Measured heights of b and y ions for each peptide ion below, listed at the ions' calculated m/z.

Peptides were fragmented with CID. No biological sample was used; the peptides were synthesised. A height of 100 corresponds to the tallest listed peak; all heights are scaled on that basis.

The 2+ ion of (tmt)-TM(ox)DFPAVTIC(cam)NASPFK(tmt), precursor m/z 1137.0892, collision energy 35
376.2757:25% [y_1]
593.2802:88% [b_3]
620.3969:100% [y_3]
707.4290:38% [y_4]
740.3486:38% [b_4]
778.4661:25% [y_5]
892.5090:25% [y_6]
1007.5070:25% [b_7]
1052.5397:38% [y_7]
1108.5546:25% [b_8]
1165.6237:12% [y_8]
1266.6714:50% [y_9]
1533.8297:38% [y_12]
1680.8981:25% [y_13]

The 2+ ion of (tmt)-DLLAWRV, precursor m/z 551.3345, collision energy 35
274.1874:5% [y_2]
345.1971:53% [b_1]
458.2812:20% [b_2]
460.2667:8% [y_3]
492.7950:82% [b_6++]
531.3038:20% [y_4]
571.3653:43% [b_3]
642.4024:100% [b_4]
644.3879:22% [y_5]
757.4719:71% [y_6]
828.4817:29% [b_5]

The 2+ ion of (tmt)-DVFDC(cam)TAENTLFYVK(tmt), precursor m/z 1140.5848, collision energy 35
345.1971:17% [b_1]
376.2757:26% [y_1]
444.2656:18% [b_2]
475.3441:14% [y_2]
557.3289:4% [y_7++]
591.3340:21% [b_3]
638.4075:30% [y_3]
657.3688:3% [y_9++]
706.3609:100% [b_4]
707.8926:18% [y_10++]
785.4759:30% [y_4]
787.9080:3% [y_11++]
845.4214:1% [y_12++]
866.3916:9% [b_5]
898.5599:16% [y_5]
918.9556:5% [y_13++]
967.4393:19% [b_6]
968.4898:7% [y_14++]
999.6076:16% [y_6]
1038.4763:18% [b_7]
1113.6505:64% [y_7]
1167.5189:11% [b_8]
1242.6931:21% [y_8]
1281.5619:11% [b_9]
1313.7302:15% [y_9]
1382.6096:6% [b_10]
1414.7780:3% [y_10]
1495.6936:11% [b_11]
1574.8086:58% [y_11]
1642.7621:18% [b_12]
1689.8356:5% [y_12]
1805.8253:6% [b_13]
1836.9039:12% [y_13]
1904.8938:18% [b_14]
1935.9724:2% [y_14]

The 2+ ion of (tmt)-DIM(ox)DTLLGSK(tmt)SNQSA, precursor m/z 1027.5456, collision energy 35
345.1971:17% [b_1]
458.2812:12% [b_2]
605.3166:8% [b_3]
720.3436:62% [b_4]
774.9390:21% [b_10++]
798.9087:8% [y_13++]
818.4550:12% [b_11++]
821.3912:12% [b_5]
855.4507:12% [y_14++]
863.4784:17% [y_6]
875.4765:21% [b_12++]
934.4753:21% [b_6]
939.5058:33% [b_13++]
950.5104:29% [y_7]
983.0218:21% [b_14++]
1007.5319:62% [y_8]
1047.5593:25% [b_7]
1104.5808:8% [b_8]
1120.6160:33% [y_9]
1191.6129:8% [b_9]
1233.7001:12% [y_10]
1334.7477:100% [y_11]
1449.7747:21% [y_12]
1596.8101:8% [y_13]
1709.8942:12% [y_14]

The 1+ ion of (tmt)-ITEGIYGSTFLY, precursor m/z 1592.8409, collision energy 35
573.3445:12% [b_3]
630.3134:19% [y_5]
743.4501:36% [b_5]
850.3981:1% [y_7]
906.5134:38% [b_6]
963.5349:21% [b_7]
1050.5669:24% [b_8]
1151.6146:25% [b_9]
1250.5940:2% [y_11]
1298.6830:48% [b_10]
1411.7671:100% [b_11]

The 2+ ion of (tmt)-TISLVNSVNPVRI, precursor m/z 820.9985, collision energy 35
288.2030:3% [y_2]
331.2179:25% [b_1]
444.3019:24% [b_2]
449.7589:3% [y_8++]
484.3242:20% [y_4]
531.3340:33% [b_3]
598.3671:18% [y_5]
599.3511:1% [y_11++]
644.4180:41% [b_4]
697.4355:10% [y_6]
743.4865:51% [b_5]
755.4512:100% [b_12++]
784.4676:20% [y_7]
857.5294:23% [b_6]
898.5105:55% [y_8]
944.5614:23% [b_7]
997.5789:57% [y_9]
1043.6299:21% [b_8]
1110.6630:30% [y_10]
1157.6727:62% [b_9]
1197.6949:93% [y_11]
1254.7255:2% [b_10]
1310.7791:51% [y_12]
1353.7939:6% [b_11]